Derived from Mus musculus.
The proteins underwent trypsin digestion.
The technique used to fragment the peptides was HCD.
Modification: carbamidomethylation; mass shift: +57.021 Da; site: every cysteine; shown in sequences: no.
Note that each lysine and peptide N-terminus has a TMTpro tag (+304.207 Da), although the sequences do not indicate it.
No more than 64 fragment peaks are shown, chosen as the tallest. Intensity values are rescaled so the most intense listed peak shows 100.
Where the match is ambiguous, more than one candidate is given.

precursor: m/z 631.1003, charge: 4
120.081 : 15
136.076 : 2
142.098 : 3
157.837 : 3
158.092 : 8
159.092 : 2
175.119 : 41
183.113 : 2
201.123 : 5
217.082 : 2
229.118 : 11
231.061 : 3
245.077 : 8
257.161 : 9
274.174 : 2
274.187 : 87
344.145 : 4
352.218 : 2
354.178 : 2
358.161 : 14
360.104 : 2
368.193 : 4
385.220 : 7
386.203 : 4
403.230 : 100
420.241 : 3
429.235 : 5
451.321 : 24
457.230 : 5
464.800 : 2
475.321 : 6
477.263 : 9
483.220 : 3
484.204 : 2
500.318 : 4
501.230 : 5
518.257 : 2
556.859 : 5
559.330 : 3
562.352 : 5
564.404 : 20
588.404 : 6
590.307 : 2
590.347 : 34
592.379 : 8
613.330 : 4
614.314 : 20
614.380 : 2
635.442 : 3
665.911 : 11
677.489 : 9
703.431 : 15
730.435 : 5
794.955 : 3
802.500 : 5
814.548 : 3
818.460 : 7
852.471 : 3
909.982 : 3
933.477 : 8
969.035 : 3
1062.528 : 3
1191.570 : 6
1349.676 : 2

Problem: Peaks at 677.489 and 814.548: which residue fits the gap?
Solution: The two peaks differ by 137.059; this matches histidine (H), residue mass 137.059.

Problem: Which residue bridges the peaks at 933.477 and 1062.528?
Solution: The separation is 129.051, consistent with glutamate (E) at residue mass 129.043.

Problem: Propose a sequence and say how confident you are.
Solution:
* DGLLDDEEFALANHLIK [secure]

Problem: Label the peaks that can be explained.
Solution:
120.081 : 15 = immonium F
136.076 : 2 = none
142.098 : 3 = none
157.837 : 3 = none
158.092 : 8 = none
159.092 : 2 = none
175.119 : 41 = none
183.113 : 2 = none
201.123 : 5 = internal LD-28
217.082 : 2 = internal DE-28
229.118 : 11 = internal LD
231.061 : 3 = internal DD
245.077 : 8 = internal DE
257.161 : 9 = none
274.174 : 2 = none
274.187 : 87 = none
344.145 : 4 = internal LDD
352.218 : 2 = none
354.178 : 2 = none
358.161 : 14 = none
360.104 : 2 = internal DDE
368.193 : 4 = none
385.220 : 7 = none
386.203 : 4 = none
403.230 : 100 = none
420.241 : 3 = b1
429.235 : 5 = none
451.321 : 24 = y1
457.230 : 5 = internal LLDD
464.800 : 2 = y5^2+
475.321 : 6 = none
477.263 : 9 = b2
483.220 : 3 = none
484.204 : 2 = none
500.318 : 4 = y6^2+
501.230 : 5 = none
518.257 : 2 = none
556.859 : 5 = y7^2+
559.330 : 3 = none
562.352 : 5 = a3
564.404 : 20 = y2
588.404 : 6 = none
590.307 : 2 = none
590.347 : 34 = b3
592.379 : 8 = y8^2+
613.330 : 4 = none
614.314 : 20 = none
614.380 : 2 = none
635.442 : 3 = none
665.911 : 11 = y9^2+
677.489 : 9 = y3
703.431 : 15 = b4
730.435 : 5 = y10^2+
794.955 : 3 = y11^2+
802.500 : 5 = none
814.548 : 3 = y4
818.460 : 7 = b5
852.471 : 3 = y12^2+
909.982 : 3 = y13^2+
933.477 : 8 = b6
969.035 : 3 = none
1062.528 : 3 = b7
1191.570 : 6 = b8
1349.676 : 2 = none